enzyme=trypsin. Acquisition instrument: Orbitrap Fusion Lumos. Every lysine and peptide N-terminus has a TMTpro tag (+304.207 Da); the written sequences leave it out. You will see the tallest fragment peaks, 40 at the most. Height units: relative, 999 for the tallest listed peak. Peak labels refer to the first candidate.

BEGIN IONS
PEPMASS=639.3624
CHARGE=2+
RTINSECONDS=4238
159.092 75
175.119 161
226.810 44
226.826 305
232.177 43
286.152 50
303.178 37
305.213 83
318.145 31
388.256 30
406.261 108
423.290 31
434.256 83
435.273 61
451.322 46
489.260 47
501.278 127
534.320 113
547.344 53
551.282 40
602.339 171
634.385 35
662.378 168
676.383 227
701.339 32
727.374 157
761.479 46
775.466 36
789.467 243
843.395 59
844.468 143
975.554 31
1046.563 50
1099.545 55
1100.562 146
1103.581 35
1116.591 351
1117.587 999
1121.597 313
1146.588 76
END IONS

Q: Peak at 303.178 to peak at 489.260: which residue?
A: gap=186.082; residue=tryptophan (W); residue mass=186.079

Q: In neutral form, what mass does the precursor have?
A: A neutral mass of 1276.710 Da follows from (m/z − 1.00728) × 2.

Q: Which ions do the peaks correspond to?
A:
y1 175.119
y3 303.178
y4 489.260
y5 602.339
y7 844.468
b1 434.256
b2 547.344
b3 676.383
b4 789.467
b5 975.554
y3-NH3 286.152
a1 406.261
W immonium 159.092
cleaved tag 305.213

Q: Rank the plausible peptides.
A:
* ELEIWAGR, probability 99%

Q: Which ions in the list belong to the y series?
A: y1, y3, y4, y5 and y7.

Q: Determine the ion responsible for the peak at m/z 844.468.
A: m/z 844.468 is identified as y7, representing the last 7 residues (LEIWAGR), charge 1+.